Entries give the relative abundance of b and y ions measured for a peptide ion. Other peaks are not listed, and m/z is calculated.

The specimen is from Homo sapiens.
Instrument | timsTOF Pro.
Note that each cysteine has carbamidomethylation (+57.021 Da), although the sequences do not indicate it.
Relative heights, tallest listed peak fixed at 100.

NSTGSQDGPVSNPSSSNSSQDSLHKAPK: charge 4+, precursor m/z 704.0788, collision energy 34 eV
575.242	31	b6
580.357	53	y5
656.336	100	y12++
690.269	24	b7
743.368	47	y14++
747.290	67	b8
786.884	89	y15++
835.411	85	y16++
892.432	63	y17++
895.500	80	y8
935.948	94	y18++
943.412	88	b10
1144.487	38	b12
1197.622	68	y11

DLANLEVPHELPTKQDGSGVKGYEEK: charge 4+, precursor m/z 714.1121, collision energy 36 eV
229.118	100	b2
753.378	40	y6
811.905	69	y15++
852.446	59	y7
909.468	60	y8
1001.497	49	y18++
1050.024	77	y19++
1051.032	37	b20++
1053.521	15	y10
1168.548	34	y11
1525.749	48	y14
1622.802	39	y15

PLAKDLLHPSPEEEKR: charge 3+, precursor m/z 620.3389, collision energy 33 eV
211.144	27	b2
282.181	28	b3
303.214	57	y2
394.201	54	y6++
486.243	92	y8++
554.773	53	y9++
561.299	23	y4
638.387	54	b6
667.857	62	y11++
690.342	21	y5
714.380	38	b13++
725.370	24	y12++
751.471	30	b7
787.394	100	y6
789.418	43	y13++
824.936	27	y14++
874.427	35	y7
881.478	9	y15++
888.530	21	b8
971.479	79	y8
1108.538	17	y9